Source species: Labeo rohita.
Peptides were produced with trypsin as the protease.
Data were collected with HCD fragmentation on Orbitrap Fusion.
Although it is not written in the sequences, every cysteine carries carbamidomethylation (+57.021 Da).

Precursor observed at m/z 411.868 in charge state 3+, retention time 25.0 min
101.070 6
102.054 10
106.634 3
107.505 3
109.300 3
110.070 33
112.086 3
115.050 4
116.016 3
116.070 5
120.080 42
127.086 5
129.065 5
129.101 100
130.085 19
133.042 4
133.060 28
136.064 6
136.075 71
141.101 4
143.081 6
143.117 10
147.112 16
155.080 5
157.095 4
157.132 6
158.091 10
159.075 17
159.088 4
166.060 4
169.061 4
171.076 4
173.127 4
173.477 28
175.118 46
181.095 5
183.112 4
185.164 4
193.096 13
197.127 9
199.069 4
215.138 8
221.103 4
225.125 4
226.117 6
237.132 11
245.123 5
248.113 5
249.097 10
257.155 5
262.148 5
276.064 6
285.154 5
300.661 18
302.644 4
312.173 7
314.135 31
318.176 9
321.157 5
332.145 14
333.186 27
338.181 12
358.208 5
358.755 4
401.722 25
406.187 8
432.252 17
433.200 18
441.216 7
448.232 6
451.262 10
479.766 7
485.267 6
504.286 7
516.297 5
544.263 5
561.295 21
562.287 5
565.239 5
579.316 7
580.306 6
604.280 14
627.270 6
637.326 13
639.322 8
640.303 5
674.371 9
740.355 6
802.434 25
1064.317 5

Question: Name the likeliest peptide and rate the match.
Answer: DCGVGAIKDGNK
How sure: 99%
Close rivals: none close

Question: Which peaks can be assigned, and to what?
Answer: y1 = 147.112, y3 = 318.176, y4 = 433.200, y5 = 561.295, y6 = 674.371, y8 = 802.434, y8^2 = 401.722, y9^2 = 451.262, y10^2 = 479.766, b2 = 276.064, y1-H2O = 129.101, y1-NH3 = 130.085, y5-NH3 = 544.263, prec-NH3^3 = 406.187, imm. C(cam) = 133.042

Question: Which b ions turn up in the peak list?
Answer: b2.